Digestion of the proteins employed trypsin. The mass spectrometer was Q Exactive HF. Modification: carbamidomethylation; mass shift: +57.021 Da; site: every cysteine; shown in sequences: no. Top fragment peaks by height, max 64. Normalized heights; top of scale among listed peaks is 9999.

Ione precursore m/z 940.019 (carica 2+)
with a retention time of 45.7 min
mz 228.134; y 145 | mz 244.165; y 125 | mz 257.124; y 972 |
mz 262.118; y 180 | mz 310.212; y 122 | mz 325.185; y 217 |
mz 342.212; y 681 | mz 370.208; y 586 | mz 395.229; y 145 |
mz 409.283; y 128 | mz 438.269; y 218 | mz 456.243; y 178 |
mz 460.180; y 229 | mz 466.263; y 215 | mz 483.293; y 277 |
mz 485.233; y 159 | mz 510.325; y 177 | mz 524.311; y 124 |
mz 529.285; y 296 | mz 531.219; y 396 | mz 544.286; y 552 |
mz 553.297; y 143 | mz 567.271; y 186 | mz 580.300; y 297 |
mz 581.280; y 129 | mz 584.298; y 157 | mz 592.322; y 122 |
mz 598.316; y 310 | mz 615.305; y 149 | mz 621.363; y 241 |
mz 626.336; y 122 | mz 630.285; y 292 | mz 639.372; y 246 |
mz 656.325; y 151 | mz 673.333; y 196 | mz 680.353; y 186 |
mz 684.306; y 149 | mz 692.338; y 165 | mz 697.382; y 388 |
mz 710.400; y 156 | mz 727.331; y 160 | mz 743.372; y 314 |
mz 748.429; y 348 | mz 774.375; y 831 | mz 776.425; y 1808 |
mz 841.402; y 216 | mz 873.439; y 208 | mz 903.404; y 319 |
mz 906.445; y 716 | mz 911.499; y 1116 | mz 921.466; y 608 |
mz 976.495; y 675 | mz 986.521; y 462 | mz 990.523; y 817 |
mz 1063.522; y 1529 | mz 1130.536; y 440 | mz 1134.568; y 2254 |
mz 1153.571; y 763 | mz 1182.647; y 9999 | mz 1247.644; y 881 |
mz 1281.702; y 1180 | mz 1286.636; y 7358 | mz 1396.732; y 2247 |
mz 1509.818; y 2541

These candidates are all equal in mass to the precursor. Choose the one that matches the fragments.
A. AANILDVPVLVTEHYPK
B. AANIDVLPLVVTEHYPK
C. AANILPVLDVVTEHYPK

It's A: AANILDVPVLVTEHYPK.

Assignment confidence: secure, 99%
Fragment matches: 228.134 -> int NI; 244.165 -> y2; 257.124 -> b3; 310.212 -> int PVL; 342.212 -> a4; 370.208 -> b4; 409.283 -> int VPVL; 456.243 -> int NILD; 466.263 -> b5-NH3; 483.293 -> b5; 510.325 -> int PVLVT; 531.219 -> int TEHY; 544.286 -> y4; 580.300 -> b6-H2O; 598.316 -> b6; 639.372 -> int PVLVTE; 673.333 -> y5; 680.353 -> b7-NH3; 697.382 -> b7; 774.375 -> y6; 776.425 -> b8-H2O; 873.439 -> y7; 986.521 -> y8; 1182.647 -> y10; 1281.702 -> y11; 1396.732 -> y12; 1509.818 -> y13